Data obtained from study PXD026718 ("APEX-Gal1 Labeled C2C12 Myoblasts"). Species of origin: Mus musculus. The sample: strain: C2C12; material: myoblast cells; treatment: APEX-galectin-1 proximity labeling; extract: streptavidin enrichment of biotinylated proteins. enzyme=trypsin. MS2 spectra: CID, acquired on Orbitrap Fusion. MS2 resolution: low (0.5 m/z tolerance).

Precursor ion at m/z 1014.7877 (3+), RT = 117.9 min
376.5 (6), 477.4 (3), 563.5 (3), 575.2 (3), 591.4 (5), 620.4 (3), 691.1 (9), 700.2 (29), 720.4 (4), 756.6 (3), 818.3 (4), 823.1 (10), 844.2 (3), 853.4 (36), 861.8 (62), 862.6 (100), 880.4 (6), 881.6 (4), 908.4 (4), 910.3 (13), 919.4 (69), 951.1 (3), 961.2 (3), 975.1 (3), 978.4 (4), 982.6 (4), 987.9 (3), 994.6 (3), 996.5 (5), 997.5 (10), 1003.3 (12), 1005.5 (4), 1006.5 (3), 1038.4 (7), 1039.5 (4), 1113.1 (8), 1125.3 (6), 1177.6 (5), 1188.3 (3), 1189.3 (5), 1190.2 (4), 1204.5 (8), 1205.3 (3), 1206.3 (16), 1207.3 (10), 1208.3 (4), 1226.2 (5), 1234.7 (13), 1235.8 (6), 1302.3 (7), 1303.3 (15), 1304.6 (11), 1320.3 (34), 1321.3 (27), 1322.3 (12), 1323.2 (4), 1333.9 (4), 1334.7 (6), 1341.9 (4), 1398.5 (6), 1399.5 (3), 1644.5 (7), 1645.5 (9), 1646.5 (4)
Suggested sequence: TC[Carbamidomethyl]VDVNEC[Carbamidomethyl]DLNPNIC[Carbamidomethyl]LSGTC[Carbamidomethyl]ENTK[TMT6plex]
Confidence in the match: very high, 99%
Other contenders: -
PTMs: carbamidomethylation on C2, carbamidomethylation on C8, carbamidomethylation on C15, carbamidomethylation on C20 and a TMT 6/10/11-plex tag on K24
Molecular formula: C118[13C]4H201N34[15N]O47S4
Monoisotopic mass: 3041.3401 Da
Precursor mass error: +0.4 ppm
Cleavages seen: 13 of 23
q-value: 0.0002
Source protein: Fibrillin-1 (Fbn1, Q61554)
Residues: 1279-1302
Order not shown by the fragments: T1-V5, D9-L10, P12-I14, C15-L16, G18-T19, N22-T23
Identified fragments: y14^2+ at 919.4, y13^2+ at 861.8, y13-17^2+ or y13-18^2+ at 853.4, b11 at 1320.3, b12-18^2+ or y10^2+ at 700.2, b11 13C at 1321.3, b10 at 1206.3, b11-17 at 1303.3, y19^2+ at 1234.7, y14-17^2+ or y14-18^2+ at 910.3, b17^2+ at 1003.3, b10 13C at 1207.3, b14^2+ at 823.1, y17^2+ at 1113.1, b11-18 at 1302.3, y7 at 1038.4, b14 at 1644.5, y5 at 880.4, y10 at 1398.5, y8 at 1125.3, y18^2+ at 1177.6, b10-17 at 1189.3, y3 at 591.4, y4 at 720.4, b7 at 818.3, b8 at 978.4, b23^2+ at 1333.9, y7 13C at 1039.5, b10-17 13C at 1190.2, b8-17 at 961.2, b5 at 575.2, b10-18 at 1188.3